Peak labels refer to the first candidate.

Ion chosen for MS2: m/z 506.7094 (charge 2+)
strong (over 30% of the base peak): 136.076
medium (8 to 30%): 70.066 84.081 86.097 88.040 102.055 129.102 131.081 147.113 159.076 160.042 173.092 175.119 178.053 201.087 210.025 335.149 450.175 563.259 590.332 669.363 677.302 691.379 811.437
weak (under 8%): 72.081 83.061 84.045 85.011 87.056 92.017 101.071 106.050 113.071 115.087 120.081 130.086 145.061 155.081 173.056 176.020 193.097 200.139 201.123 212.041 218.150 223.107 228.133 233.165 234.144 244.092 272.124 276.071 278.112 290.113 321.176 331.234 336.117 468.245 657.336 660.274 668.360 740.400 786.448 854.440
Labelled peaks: {"y1+": 175.119, "y3+": 335.149, "y4+": 450.175, "y5+": 563.259, "y6+": 677.302, "b2+": 173.056, "b3+": 336.117, "a1+": 88.040, "a2+": 145.061, "immonium L/I": 86.097, "immonium N": 87.056, "immonium Y": 136.076}
Top hit: DGYNLDGCR (confidence 99%)
Molecular formula: C40H61N13O16S | Precursor mass error: -3.7 ppm | Bonds covered: 6 of 8 | Precursor neutral mass: 1011.404 Da

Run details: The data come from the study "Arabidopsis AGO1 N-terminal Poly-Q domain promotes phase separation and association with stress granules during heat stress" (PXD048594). organism=Arabidopsis thaliana. Experimental condition: material: seedlings, GFP immunoprecipitate. Proteins were digested with trypsin. Spectrometer: Q Exactive Plus.